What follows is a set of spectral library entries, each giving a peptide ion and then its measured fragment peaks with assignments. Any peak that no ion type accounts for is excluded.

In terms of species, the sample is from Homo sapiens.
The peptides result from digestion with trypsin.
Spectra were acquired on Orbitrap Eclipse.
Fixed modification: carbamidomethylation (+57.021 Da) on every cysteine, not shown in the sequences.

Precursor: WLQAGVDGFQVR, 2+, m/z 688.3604
159.091 / 356 "imm(W)"
175.118 / 146 "y1"
272.175 / 768 "a2"
300.171 / 267 "b2"
428.232 / 174 "b3"
529.773 / 354 "y10-H2O++"
530.266 / 145 "y10-NH3++"
606.336 / 524 "y5"
721.366 / 489 "y6"
877.453 / 971 "y8"
948.489 / 1000 "y9"
1059.526 / 442 "y10-NH3"
1076.550 / 792 "y10"
1189.633 / 231 "y11"
Confidence: 99%

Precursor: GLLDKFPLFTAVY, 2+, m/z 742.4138
120.080 / 1000 "imm(F)"
136.075 / 247 "imm(Y)"
143.117 / 459 "a2"
171.113 / 539 "b2"
182.080 / 316 "y1"
281.150 / 533 "y2"
399.228 / 226 "b4"
442.771 / 217 "b8++"
557.819 / 483 "b10-H2O++"
566.823 / 468 "b10++"
593.337 / 249 "b11-H2O++"
674.384 / 490 "b6"
884.521 / 641 "b8"
1031.596 / 475 "b9"
1114.625 / 359 "b10-H2O"
1132.628 / 212 "b10"
1203.677 / 849 "b11"
Confidence: 99%

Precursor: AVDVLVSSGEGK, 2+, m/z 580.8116
86.096 / 124 "imm(L/I)"
129.102 / 123 "y1-H2O"
143.117 / 609 "a2"
147.112 / 75 "y1"
171.112 / 414 "b2"
185.164 / 44 "int. VL-CO"
187.107 / 222 "y2-NH3"
204.134 / 175 "y2"
213.160 / 49 "int. VL"
215.102 / 109 "int. VD"
286.139 / 776 "b3"
314.172 / 54 "int. VDV"
328.186 / 149 "int. DVL"
357.213 / 262 "a4"
385.207 / 295 "b4"
390.199 / 77 "y4"
470.301 / 65 "a5"
477.230 / 152 "y5"
498.292 / 150 "b5"
564.263 / 693 "y6"
663.331 / 907 "y7"
776.415 / 1000 "y8"
875.482 / 294 "y9"
990.509 / 849 "y10"
Confidence: 99%